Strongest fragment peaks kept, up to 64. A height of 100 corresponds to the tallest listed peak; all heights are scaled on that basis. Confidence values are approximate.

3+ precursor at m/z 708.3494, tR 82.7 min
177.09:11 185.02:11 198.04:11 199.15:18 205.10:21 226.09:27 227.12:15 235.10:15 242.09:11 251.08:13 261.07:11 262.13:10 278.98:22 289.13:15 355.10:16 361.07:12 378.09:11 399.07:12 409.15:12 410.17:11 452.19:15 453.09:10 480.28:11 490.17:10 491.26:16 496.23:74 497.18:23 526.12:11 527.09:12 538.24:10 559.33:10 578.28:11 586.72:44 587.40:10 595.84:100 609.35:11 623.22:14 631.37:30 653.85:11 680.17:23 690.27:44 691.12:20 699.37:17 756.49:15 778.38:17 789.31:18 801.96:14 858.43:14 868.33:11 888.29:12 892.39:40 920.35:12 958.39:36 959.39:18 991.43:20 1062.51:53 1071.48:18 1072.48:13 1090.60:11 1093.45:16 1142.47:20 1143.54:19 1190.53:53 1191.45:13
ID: FGCTVDMNIALTTFIPHDK, 99%
Mods: none; Formula: C95H147N23O28S2; Error: +1.7 ppm; Explained intensity: 28%; Protein match: Glycogen debranching enzyme (AGL, P35573); Residues: 344-362; Organism: Homo sapiens; Measured neutral mass: 2122.026 Da; Order taken from the database: F1-G2, C3-T4, V5-D6, M7-N8, H17-K19
Ion assignments: [(399.07, "y3"), (496.23, "y4"), (609.35, "y5"), (756.49, "y6"), (958.39, "y8"), (1071.48, "y9"), (1142.47, "y10"), (205.10, "b2"), (409.15, "b4"), (623.22, "b6"), (868.33, "b8"), (491.26, "b9²⁺"), (490.17, "b5-H2O"), (177.09, "a2"), (497.18, "y4 isotope"), (959.39, "y8 isotope"), (1072.48, "y9 isotope"), (1143.54, "y10 isotope")]

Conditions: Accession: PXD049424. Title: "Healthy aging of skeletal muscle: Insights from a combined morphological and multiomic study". Derived from Homo sapiens. Experimental condition: material: skeletal muscle biopsy; clinical group: healthy (no neuromuscular disorder); extract: whole tissue protein lysate, tryptic digest. enzyme=trypsin. The instrument was Orbitrap Fusion Lumos, and the fragmentation method was HCD. MS2 resolution: low (0.5 m/z tolerance).